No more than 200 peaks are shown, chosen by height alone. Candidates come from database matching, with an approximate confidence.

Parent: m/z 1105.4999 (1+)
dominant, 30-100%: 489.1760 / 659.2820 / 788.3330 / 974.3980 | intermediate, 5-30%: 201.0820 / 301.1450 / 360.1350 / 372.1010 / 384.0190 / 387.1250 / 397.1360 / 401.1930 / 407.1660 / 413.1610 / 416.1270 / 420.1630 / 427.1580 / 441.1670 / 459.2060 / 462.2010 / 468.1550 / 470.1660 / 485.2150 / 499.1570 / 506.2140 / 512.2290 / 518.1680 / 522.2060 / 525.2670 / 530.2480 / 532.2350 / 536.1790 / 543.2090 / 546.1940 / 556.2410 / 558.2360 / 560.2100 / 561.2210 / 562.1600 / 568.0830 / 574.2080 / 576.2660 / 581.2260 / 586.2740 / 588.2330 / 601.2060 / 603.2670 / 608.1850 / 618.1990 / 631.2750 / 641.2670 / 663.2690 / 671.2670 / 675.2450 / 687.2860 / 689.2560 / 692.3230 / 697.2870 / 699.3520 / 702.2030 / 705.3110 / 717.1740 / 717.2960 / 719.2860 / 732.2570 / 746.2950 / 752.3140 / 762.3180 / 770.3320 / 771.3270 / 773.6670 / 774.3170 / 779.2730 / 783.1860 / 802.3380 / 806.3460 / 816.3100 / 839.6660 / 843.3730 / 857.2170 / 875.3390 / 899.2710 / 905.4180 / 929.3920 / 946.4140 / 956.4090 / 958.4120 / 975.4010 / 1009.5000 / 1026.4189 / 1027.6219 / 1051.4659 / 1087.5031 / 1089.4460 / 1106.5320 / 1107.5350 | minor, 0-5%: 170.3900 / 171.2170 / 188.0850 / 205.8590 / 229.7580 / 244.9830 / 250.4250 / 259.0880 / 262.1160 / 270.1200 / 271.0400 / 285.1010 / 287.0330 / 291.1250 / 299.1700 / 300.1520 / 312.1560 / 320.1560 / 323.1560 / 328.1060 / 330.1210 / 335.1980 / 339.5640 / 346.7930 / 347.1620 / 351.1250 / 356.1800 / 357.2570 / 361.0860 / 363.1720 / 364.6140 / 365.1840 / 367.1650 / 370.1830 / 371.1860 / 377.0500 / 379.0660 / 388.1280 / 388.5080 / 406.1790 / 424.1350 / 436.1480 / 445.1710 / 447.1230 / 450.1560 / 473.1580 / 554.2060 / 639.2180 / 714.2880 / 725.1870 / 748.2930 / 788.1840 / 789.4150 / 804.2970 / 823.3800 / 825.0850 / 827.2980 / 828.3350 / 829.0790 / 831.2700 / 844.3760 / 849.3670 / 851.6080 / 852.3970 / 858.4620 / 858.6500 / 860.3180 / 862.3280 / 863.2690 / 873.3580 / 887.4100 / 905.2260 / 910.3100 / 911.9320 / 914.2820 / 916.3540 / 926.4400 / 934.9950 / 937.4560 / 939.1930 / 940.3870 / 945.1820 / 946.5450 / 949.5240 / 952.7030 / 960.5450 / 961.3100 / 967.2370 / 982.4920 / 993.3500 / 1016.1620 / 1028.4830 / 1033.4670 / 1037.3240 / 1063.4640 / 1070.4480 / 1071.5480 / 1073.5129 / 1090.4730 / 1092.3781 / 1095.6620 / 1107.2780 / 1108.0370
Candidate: AEVTEEEWL (0.98)
Modifications: none; Chemical formula: C49H72N10O19; Calculated mass: 1104.4975 Da; Precursor mass error: -4.4 ppm; Matched intensity: 35%; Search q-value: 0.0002; Organism: Homo sapiens; Stretches of unproven order: A1-E2
Assignments: 201.0820 b2+, 300.1520 b3+, 360.1350 internal-TEE, 388.1280 internal-EEE, 401.1930 b4+, 427.1580 internal-EEW-H2O, 445.1710 internal-EEW, 459.2060 internal-EVTE, 489.1760 internal-TEEE, 512.2290 b5-H2O+, 530.2480 b5+, 558.2360 y4-H2O+, 574.2080 internal-EEEW, 576.2660 y4+, 641.2670 b6-H2O+, 659.2820 b6+, 687.2860 y5-H2O+, 705.3110 y5+, 770.3320 b7-H2O+, 771.3270 b7-H2O+ M+1, 788.3330 b7+, 806.3460 y6+, 887.4100 y7-H2O+, 905.4180 y7+, 946.4140 a8+, 956.4090 b8-H2O+, 974.3980 b8+, 975.4010 b8+ M+1, 1087.5031 p-H2O+

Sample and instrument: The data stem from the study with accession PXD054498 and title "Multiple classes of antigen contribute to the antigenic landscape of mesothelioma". The material is from Homo sapiens. Experimental condition: material: pleural effusion cells; clinical group: epithelioid malignant pleural mesothelioma; extract: HLA class I peptides (W6/32 immunoprecipitation). No enzymatic digestion preceded the measurement of these peptides. Acquisition instrument: Bruker Daltonics timsTOF series.